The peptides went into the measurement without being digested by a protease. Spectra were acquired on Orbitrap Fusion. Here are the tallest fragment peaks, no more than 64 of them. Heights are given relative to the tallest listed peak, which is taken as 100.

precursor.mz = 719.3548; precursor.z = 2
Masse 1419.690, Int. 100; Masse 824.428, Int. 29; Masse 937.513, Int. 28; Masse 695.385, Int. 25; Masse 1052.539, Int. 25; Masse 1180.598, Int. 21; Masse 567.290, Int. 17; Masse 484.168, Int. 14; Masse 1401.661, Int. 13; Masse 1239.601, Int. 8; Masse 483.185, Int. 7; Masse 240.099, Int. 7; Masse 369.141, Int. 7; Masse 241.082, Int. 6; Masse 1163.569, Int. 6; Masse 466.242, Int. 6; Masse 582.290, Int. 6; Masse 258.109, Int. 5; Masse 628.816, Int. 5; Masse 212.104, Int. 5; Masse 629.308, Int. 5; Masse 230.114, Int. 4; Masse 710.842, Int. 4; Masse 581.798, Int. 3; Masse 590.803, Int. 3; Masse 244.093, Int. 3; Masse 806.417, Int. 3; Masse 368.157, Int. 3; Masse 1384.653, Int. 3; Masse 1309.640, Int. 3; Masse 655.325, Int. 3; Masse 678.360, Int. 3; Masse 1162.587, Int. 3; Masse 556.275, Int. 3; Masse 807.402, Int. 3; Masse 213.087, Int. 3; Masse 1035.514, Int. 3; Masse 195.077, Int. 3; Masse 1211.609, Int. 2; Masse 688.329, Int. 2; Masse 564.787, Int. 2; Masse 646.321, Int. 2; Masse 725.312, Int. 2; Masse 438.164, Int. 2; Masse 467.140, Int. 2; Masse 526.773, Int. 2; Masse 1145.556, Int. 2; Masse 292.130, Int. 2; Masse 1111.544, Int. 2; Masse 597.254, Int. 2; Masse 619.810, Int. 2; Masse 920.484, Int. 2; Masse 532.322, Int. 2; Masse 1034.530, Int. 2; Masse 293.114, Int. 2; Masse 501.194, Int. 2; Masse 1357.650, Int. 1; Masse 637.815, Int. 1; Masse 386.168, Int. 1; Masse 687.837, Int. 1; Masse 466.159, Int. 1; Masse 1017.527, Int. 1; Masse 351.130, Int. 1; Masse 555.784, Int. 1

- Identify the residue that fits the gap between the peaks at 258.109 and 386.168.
  Gap: 128.059 | Match: glutamine (Q) | Residue mass: 128.059

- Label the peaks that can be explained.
  y3 +RQY 466.242
y4 +T 567.290
y5 +K 695.385
y6 +E 824.428
y7 +L 937.513
y8 +D 1052.539
y8++ 526.773
y9 +Q 1180.598
y9++ 590.803
y10 +E 1309.640
y10++ 655.325
b2 +QE 258.109
b3 +Q 386.168
b4 +D 501.194
b9++ 564.787
b10++ +Q 628.816
y2-H2O 292.130
y2-NH3 293.114
y5-NH3 678.360
y6-H2O 806.417
y6-NH3 807.402
y7-NH3 920.484
y8-H2O 1034.530
y8-NH3 1035.514
y9-H2O 1162.587
y9-NH3 1163.569
y9-H2O++ 581.798
y9-NH3++ 582.290
y10-H2O++ 646.321
b2-H2O 240.099
b2-NH3 241.082
b3-H2O 368.157
b3-NH3 369.141
b4-H2O 483.185
b4-NH3 484.168
b5-NH3 597.254
b6-H2O 725.312
b9-NH3 1111.544
b9-H2O++ 555.784
b9-NH3++ 556.275
b10-NH3 1239.601
b10-H2O++ 619.810
a2 230.114
prec-NH3++ 710.842
QD internal 244.093

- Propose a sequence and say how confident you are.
  QEQDLEKTRQY
How sure: 99%
Close rivals: none close

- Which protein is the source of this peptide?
  Sperm-associated antigen 5 (SPAG5, Q96R06), residues 860 to 870.

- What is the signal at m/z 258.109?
  Ion: b2. m/z: 258.109. Corresponds to the first 2 residues (QE), charge 1+.

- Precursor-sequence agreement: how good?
  The error is +3.8 ppm, given a calculated m/z of 719.3521.

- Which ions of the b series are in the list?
  b2, b3, b4, b9 and b10.